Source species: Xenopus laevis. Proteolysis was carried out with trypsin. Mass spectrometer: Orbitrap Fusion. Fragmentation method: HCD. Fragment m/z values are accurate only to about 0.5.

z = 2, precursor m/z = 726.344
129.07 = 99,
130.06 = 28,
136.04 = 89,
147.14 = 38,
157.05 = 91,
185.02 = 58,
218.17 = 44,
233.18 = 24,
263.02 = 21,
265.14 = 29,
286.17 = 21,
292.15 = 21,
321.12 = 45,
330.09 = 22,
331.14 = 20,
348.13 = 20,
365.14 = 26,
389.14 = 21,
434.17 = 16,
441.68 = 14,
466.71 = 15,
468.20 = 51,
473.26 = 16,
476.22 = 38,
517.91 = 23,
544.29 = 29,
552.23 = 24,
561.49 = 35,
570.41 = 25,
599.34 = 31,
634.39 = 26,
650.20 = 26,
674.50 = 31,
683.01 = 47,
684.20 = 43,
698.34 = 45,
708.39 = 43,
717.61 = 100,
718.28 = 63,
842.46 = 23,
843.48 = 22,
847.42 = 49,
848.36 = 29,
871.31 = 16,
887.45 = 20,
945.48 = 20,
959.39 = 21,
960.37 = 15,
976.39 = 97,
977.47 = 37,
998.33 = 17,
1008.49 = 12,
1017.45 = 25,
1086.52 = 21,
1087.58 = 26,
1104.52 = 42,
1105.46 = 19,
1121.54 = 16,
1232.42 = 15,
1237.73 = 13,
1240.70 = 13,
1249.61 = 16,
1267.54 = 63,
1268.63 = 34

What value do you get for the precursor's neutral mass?
Taking the proton mass 1.00728 off the m/z and then multiplying by 2 gives 1450.673 Da.

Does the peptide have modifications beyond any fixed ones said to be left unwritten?
No, none to report.

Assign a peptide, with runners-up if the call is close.
  SPYQEYTDHLAK, confident, 99%

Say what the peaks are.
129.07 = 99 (y1-18),
130.06 = 28 (none),
136.04 = 89 (Imm-Y),
147.14 = 38 (y1),
157.05 = 91 (a2),
185.02 = 58 (b2),
218.17 = 44 (y2),
233.18 = 24 (none),
263.02 = 21 (none),
265.14 = 29 (none),
286.17 = 21 (none),
292.15 = 21 (none),
321.12 = 45 (none),
330.09 = 22 (b3-18),
331.14 = 20 (none),
348.13 = 20 (b3),
365.14 = 26 (none),
389.14 = 21 (none),
434.17 = 16 (none),
441.68 = 14 (none),
466.71 = 15 (none),
468.20 = 51 (y4),
473.26 = 16 (none),
476.22 = 38 (b4),
517.91 = 23 (none),
544.29 = 29 (none),
552.23 = 24 (none),
561.49 = 35 (none),
570.41 = 25 (none),
599.34 = 31 (none),
634.39 = 26 (y10^2),
650.20 = 26 (none),
674.50 = 31 (none),
683.01 = 47 (y11^2),
684.20 = 43 (none),
698.34 = 45 (none),
708.39 = 43 (none),
717.61 = 100 (precursor-18^2),
718.28 = 63 (precursor-17^2),
842.46 = 23 (none),
843.48 = 22 (none),
847.42 = 49 (y7),
848.36 = 29 (y7 isotope),
871.31 = 16 (none),
887.45 = 20 (none),
945.48 = 20 (none),
959.39 = 21 (y8-17),
960.37 = 15 (y8-17 isotope),
976.39 = 97 (y8),
977.47 = 37 (y8 isotope),
998.33 = 17 (none),
1008.49 = 12 (none),
1017.45 = 25 (none),
1086.52 = 21 (y9-18),
1087.58 = 26 (none),
1104.52 = 42 (y9),
1105.46 = 19 (y9 isotope),
1121.54 = 16 (b9),
1232.42 = 15 (none),
1237.73 = 13 (none),
1240.70 = 13 (none),
1249.61 = 16 (none),
1267.54 = 63 (y10),
1268.63 = 34 (y10 isotope)